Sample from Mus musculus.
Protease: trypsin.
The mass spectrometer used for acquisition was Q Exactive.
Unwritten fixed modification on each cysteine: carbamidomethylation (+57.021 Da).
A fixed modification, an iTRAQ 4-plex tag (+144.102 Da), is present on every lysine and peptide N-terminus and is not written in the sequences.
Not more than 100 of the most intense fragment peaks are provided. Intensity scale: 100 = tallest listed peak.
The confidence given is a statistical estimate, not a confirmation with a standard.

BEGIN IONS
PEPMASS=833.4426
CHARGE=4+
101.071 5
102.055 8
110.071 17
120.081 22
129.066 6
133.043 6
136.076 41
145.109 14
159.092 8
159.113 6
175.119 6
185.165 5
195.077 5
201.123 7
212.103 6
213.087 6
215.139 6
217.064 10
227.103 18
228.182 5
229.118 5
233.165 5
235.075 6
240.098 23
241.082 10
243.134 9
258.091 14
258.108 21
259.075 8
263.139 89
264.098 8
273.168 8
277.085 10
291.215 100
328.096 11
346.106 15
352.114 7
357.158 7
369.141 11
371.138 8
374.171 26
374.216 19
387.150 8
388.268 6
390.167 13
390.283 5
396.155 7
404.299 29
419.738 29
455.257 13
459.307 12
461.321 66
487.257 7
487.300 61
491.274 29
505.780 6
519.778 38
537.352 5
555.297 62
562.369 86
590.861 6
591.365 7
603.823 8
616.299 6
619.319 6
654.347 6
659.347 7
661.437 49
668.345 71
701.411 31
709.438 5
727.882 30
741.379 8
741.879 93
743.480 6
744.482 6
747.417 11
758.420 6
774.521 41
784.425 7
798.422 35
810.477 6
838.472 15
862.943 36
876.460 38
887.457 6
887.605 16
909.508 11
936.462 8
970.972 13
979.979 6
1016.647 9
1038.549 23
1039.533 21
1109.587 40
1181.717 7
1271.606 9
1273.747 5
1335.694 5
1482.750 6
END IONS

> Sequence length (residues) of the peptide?
Length: 27 residues.

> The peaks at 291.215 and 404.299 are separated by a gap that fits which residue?
They sit 113.084 apart, and that matches leucine or isoleucine (L/I) (residue mass 113.084).

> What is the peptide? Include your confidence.
  QFAPIHAEAPEFIEM[+15.9949]SVEQEILVTGIK: secure, 99%

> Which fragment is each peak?
101.071 -> immonium Q; 102.055 -> immonium E; 110.071 -> immonium H; 120.081 -> immonium F; 145.109 -> intact tag; 201.123 -> int. VT; 215.139 -> int. IE-CO; 217.064 -> int. M[+15.9949]S-H2O; 227.103 -> int. PE; 229.118 -> int. VE; 235.075 -> int. M[+15.9949]S; 240.098 -> int. EQ-H2O; 243.134 -> int. IE; 258.108 -> int. EQ; 259.075 -> int. EM[+15.9949]-H2O; 273.168 -> b1; 277.085 -> int. EM[+15.9949]; 291.215 -> y1; 369.141 -> int. EQE-H2O; 374.171 -> int. PEF; 387.150 -> int. EQE; 390.167 -> int. IEM[+15.9949]; 404.299 -> y2; 419.738 -> b6^2+; 455.257 -> b7^2+; 461.321 -> y3; 487.257 -> int. PEFI; 491.274 -> b3; 519.778 -> b8^2+; 555.297 -> b9^2+; 562.369 -> y4; 603.823 -> b10^2+; 616.299 -> int. PEFIE; 619.319 -> int. PIHAEA; 661.437 -> y5; 668.345 -> b11^2+; 701.411 -> b5; 741.879 -> b12^2+; 774.521 -> y6; 798.422 -> b13^2+; 810.477 -> a6; 838.472 -> b6; 862.943 -> b14^2+; 887.605 -> y7; 909.508 -> b7; 936.462 -> b15^2+; 970.972 -> b16-H2O^2+; 979.979 -> b16^2+; 1016.647 -> y8; 1038.549 -> b8; 1109.587 -> b9; 1273.747 -> y10; 1335.694 -> b11; 1482.750 -> b12